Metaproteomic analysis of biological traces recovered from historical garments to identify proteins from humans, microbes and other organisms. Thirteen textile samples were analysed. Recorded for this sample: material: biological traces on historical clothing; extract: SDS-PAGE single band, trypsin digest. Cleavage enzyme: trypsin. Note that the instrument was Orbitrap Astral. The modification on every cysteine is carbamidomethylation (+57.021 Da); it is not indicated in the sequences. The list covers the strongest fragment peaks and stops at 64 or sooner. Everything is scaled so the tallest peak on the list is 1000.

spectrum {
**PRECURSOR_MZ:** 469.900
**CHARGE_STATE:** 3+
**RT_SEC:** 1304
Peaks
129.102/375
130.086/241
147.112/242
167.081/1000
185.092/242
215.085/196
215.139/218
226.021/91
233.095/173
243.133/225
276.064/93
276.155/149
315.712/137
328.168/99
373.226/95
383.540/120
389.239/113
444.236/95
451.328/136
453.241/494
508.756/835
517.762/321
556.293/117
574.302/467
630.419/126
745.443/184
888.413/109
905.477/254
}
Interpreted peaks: 147.112 -> y1 +K, 276.155 -> y2 +E, 389.239 -> y3 +L, 630.419 -> y5 +LK, 315.712 -> y5++, 745.443 -> y6 +D, 373.226 -> y6++, 905.477 -> y7 +C, 453.241 -> y7++, 517.762 -> y8++ +E, 574.302 -> y9++ +L, 129.102 -> y1-H2O, 130.086 -> y1-NH3, 444.236 -> y7-H2O++, 508.756 -> y8-H2O++, 233.095 -> a2, 215.139 -> int(LE-CO), 243.133 -> int(LE), 276.064 -> int(CD)
Hits:
#1 EMLECDLKLEK: near certain, 99%
Mods: only the fixed ones
Formula: C59H102N14O21S2
Calculated monoisotopic mass: 1406.6785 Da
Bonds covered: 8 of 10
Residues whose order the peaks leave open: E1-M2, L7-K8